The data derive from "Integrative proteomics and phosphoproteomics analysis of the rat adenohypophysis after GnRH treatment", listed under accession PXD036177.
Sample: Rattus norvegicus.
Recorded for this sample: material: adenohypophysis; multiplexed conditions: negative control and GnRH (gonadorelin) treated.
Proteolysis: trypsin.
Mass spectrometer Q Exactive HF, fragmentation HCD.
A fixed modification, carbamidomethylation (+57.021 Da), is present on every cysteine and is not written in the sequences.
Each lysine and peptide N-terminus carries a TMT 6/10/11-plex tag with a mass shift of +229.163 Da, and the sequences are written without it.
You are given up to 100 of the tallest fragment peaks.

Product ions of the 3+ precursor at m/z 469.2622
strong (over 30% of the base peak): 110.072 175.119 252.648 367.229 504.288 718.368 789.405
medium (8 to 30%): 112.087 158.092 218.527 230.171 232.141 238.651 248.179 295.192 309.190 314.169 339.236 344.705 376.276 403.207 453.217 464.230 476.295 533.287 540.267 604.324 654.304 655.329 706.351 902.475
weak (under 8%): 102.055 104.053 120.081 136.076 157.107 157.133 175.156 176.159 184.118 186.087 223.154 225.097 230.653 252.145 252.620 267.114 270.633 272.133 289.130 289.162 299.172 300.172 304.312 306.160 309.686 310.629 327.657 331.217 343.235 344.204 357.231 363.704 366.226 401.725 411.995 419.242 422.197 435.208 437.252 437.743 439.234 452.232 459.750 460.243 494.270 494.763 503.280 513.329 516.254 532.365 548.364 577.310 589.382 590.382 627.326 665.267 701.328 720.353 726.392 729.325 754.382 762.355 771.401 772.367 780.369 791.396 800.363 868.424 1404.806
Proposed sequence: HHIANANLMR
Match confidence: 0.99
Alternatives: none
Modifications: only the fixed ones
Formula: C57[13C]4H101N20[15N]O15S
Calculated monoisotopic mass: 1404.7611 Da
Error: +2.6 ppm
Intensity explained: 60%
Cleavages seen: 9 of 9
Source protein: Deoxyhypusine synthase (Dhps, Q6AY53)
Location: 288-297
Organism: Rattus norvegicus
Measured neutral mass: 1404.765 Da
Order not fixed by the main ion series: none
Peak labels: 104.053 -> immonium M; 110.072 -> immonium H; 112.087 -> immonium R-NH3; 157.107 -> y1-H2O; 158.092 -> y1-NH3; 175.119 -> y1; 184.118 -> b1++; 186.087 -> internal-AN; 230.171 -> whole tag; 252.648 -> b2++; 289.130 -> y2-NH3; 299.172 -> internal-IAN; 306.160 -> y2; 309.190 -> b3++; 339.236 -> a1; 344.705 -> b4++; 367.229 -> b1; 419.242 -> y3; 437.252 -> b6++; 476.295 -> a2; 494.270 -> b7++; 504.288 -> b2; 533.287 -> y4; 589.382 -> a3; 604.324 -> y5; 718.368 -> y6; 789.405 -> y7